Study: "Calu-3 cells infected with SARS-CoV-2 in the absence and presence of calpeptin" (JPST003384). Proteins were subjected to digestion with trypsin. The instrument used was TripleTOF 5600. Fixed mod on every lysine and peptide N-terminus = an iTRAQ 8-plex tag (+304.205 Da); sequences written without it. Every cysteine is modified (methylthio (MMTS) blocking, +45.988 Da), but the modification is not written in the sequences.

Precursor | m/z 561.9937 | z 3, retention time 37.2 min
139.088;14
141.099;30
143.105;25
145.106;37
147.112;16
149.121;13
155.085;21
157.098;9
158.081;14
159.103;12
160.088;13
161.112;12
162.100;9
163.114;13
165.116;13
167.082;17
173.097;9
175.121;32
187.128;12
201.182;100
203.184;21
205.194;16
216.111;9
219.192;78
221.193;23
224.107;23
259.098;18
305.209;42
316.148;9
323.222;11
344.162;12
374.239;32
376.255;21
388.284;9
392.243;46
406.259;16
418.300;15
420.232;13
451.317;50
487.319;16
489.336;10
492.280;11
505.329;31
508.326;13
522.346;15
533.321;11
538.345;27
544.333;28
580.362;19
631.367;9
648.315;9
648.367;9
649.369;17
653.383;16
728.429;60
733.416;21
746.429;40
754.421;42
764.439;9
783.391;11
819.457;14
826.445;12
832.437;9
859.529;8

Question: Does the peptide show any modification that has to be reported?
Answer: No, there is none to report.

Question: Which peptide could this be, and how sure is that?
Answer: SLGPSLATDKS [high, 99%]

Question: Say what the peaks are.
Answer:
538.345,y2+
653.383,y3+
754.421,y4+
392.243,b1+
505.329,b2+
746.429,b5+
859.529,b6+
487.319,b2-H2O+
544.333,b3-H2O+
728.429,b5-H2O+
305.209,whole tag

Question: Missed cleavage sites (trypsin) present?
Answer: 1, located after K10.